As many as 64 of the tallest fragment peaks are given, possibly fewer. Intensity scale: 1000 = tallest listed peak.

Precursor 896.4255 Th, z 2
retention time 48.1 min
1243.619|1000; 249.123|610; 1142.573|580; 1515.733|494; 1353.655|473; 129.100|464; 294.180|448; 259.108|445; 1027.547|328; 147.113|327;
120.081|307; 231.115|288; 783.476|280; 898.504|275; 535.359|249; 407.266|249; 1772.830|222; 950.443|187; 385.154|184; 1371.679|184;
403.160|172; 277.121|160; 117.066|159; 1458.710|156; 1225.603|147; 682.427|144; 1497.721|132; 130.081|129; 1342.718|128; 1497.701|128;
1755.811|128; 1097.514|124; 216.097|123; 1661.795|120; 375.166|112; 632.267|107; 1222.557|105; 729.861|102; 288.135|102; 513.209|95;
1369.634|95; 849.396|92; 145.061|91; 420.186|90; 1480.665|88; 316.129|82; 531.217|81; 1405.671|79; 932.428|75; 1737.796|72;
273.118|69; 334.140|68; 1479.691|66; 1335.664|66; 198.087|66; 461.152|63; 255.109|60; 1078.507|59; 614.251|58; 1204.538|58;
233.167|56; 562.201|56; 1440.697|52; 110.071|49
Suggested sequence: EFGSQTDEDTFKLFK
Assignment confidence: secure
PTMs: none
Elemental formula: C81H118N18O28
Theoretical neutral mass: 1790.8363 Da
Precursor mass error: +0.1 ppm
Cleavages seen: 13 of 14
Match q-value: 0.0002
Source protein: Transferrin-like domain-containing protein (EOD39_6957, A0A444U8B4)
Residues: 625-639
Measured neutral mass: 1790.836 Da
Residues whose order the peaks leave open: E1-F2
What each peak is: y(10) (1243.619), a(2) (249.123), y(9) (1142.573), y(13) (1515.733), y(2) (294.180), b(2)-H2O (259.108), y(8) (1027.547), y(1) (147.113), imm F (120.081), y(6) (783.476), y(7) (898.504), y(4) (535.359), y(3) (407.266), y(11) (1371.679), b(4)-H2O (403.160), b(2) (277.121), int. GS-CO (117.066), y(12) (1458.710), y(10)-H2O (1225.603), y(5) (682.427), y(13)-H2O (1497.721), int. SQ (216.097), b(6)-H2O (632.267), y(12)++ (729.861), int. GS (145.061), int. FGSQ (420.186), b(13)-H2O (1480.665), b(3)-H2O (316.129), b(5)-H2O (531.217), int. GSQ (273.118), b(3) (334.140), int. SQ-H2O (198.087), int. TDED (461.152), int. GSQ-H2O (255.109), y(12)-H2O (1440.697)

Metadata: Sample species: Acipenser baerii. The sample: material: seminal plasma; treatment: LH-RH injection. Peptides were produced with trypsin as the protease. For these measurements the instrument was Orbitrap Exploris 480.